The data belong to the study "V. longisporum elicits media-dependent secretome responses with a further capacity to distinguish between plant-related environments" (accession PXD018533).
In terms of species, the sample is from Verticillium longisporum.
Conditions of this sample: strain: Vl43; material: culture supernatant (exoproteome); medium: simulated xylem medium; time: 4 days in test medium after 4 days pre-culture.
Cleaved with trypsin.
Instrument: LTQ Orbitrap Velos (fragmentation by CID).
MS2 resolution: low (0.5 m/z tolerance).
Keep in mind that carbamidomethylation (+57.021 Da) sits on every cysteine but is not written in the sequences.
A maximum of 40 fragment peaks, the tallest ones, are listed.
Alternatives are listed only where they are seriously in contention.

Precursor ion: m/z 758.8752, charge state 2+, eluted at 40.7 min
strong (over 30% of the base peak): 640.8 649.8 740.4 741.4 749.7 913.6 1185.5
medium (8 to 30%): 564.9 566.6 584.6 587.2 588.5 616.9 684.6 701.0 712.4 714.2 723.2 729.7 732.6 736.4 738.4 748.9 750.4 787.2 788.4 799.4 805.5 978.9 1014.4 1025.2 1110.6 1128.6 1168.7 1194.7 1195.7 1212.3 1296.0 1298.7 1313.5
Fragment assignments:
712.4: y6+
799.4: y7+
913.6: y8+
1014.4: y9+
1128.6: y10+
564.9: y10++
1185.5: y11+
1298.7: y12+
649.8: y12++
805.5: b8+
1110.6: y10-H2O+
749.7: precursor-H2O++
Proposed sequence: FAIGNTNSPFYTGK
Certainty: confident, 99%
Elemental formula: C70H101N17O21; Theoretical neutral mass: 1515.7358 Da; Share of listed intensity explained: 47%; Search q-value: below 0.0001; Order taken from the database: F1-A2, P9-K14